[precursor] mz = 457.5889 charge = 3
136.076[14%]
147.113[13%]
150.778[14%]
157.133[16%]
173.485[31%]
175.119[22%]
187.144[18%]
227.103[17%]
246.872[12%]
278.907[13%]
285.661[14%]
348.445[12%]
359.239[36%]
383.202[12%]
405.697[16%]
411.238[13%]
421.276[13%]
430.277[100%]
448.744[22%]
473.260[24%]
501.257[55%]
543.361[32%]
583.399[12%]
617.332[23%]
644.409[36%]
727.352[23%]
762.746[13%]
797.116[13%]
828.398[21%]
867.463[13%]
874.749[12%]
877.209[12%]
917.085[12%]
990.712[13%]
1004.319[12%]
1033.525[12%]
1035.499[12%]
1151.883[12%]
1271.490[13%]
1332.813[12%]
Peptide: TRGWPETIAALR [very high, 99%]
Monoisotopic mass: 1369.7466 Da | Precursor error: -1.3 ppm | Explained intensity: 48% | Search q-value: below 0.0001 | Protein's organism: Chlamydomonas reinhardtii | Residues whose order the peaks leave open: T1-W4, P5-E6, A10-L11
What each peak is:
| m/z | ion |
|---|---|
| 175.12 | y1 |
| 359.24 | y3 |
| 430.28 | y4 |
| 543.36 | y5 |
| 644.41 | y6 |
| 501.26 | b4 |
| 727.35 | b6 |
| 828.40 | b7 |
| 405.70 | b7-H2O(2+) |
| 473.26 | a4 |
| 227.10 | internal PE |

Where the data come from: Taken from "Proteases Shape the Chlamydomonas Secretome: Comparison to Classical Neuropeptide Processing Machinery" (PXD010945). Species: Chlamydomonas reinhardtii. Peptides were generated by digestion with trypsin. Measurements were performed with Orbitrap Fusion as the instrument.